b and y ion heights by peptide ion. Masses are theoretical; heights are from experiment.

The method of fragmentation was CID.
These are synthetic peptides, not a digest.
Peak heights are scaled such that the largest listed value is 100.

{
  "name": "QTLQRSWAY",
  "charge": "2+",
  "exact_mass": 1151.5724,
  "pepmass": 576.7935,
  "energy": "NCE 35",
  "msms": [[182.081, 27, "y1"], [230.114, 8, "b2"], [253.118, 44, "y2"], [462.240, 6, "y7++"], [471.256, 4, "b4"], [486.257, 100, "b8++"], [526.230, 6, "y4"], [627.357, 10, "b5"], [682.331, 40, "y5"], [714.389, 12, "b6"], [810.389, 27, "y6"], [900.469, 42, "b7"], [923.473, 50, "y7"], [971.506, 17, "b8"]]
}

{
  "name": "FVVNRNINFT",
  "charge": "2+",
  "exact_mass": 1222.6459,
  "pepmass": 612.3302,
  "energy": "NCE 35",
  "msms": [[247.144, 4, "b2"], [267.134, 6, "y2"], [346.213, 2, "b3"], [381.177, 4, "y3"], [422.245, 1, "b7++"], [439.728, 2, "y7++"], [460.255, 1, "b4"], [479.267, 8, "b8++"], [489.262, 15, "y8++"], [494.261, 1, "y4"], [538.796, 26, "y9++"], [552.801, 100, "b9++"], [730.399, 3, "b6"], [764.405, 2, "y6"], [843.484, 24, "b7"], [878.448, 7, "y7"], [957.526, 20, "b8"], [977.516, 15, "y8"], [1104.595, 2, "b9"]]
}

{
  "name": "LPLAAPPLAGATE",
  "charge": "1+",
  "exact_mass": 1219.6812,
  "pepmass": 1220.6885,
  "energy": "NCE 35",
  "msms": [[563.355, 2, "b6"], [658.341, 3, "y7"], [660.408, 1, "b7"], [755.393, 100, "y8"], [773.492, 5, "b8"], [826.430, 8, "y9"], [844.529, 17, "b9"], [897.468, 2, "y10"], [901.551, 3, "b10"], [972.588, 10, "b11"], [1073.635, 6, "b12"], [1107.604, 2, "y12"]]
}

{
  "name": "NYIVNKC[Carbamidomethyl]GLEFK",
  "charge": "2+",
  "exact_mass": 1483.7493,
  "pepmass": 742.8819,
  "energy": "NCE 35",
  "msms": [[278.114, 22, "b2"], [294.181, 27, "y2"], [391.198, 66, "b3"], [423.224, 6, "y3"], [490.266, 9, "b4"], [498.253, 4, "y8++"], [536.308, 3, "y4"], [547.787, 12, "y9++"], [593.329, 15, "y5"], [596.295, 3, "b10++"], [604.309, 66, "b5"], [669.829, 2, "b11++"], [685.860, 16, "y11++"], [732.404, 2, "b6"], [753.360, 29, "y6"], [881.455, 23, "y7"], [892.435, 7, "b7"], [949.456, 5, "b8"], [995.498, 83, "y8"], [1062.540, 8, "b9"], [1094.566, 100, "y9"], [1191.583, 29, "b10"], [1207.650, 28, "y10"], [1338.651, 8, "b11"]]
}